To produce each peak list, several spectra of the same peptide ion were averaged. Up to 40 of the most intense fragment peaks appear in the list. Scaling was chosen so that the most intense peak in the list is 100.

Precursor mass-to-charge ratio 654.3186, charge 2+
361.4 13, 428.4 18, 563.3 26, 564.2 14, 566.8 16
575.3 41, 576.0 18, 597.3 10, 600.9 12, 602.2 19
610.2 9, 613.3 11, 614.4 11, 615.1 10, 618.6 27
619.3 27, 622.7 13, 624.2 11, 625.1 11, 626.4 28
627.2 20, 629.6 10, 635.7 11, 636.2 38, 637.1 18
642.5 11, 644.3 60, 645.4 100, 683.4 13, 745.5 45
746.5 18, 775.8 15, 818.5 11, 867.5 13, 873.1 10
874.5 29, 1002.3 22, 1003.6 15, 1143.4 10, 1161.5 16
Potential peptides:
1. ASM(ox)QETPWTIK - 0.99
Chemical formula: C57H90N14O19S; Intensity explained: 46%; Protein match: Protein YIP5 (yip5, Q9UTD3); Position in protein: 43-53; Protein's organism: Schizosaccharomyces pombe
Assigned peaks: 645.4 [precursor-18^2], 644.3 [y5], 745.5 [y6], 575.3 [y9^2], 874.5 [y7], 626.4 [y5-18], 563.3 [b5], 746.5 [y6 M+1], 1161.5 [b10], 361.4 [y3], 1143.4 [b10-18]

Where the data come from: Taxon: Schizosaccharomyces pombe. Fragmentation | CID. Fragment tolerance: 0.5 m/z.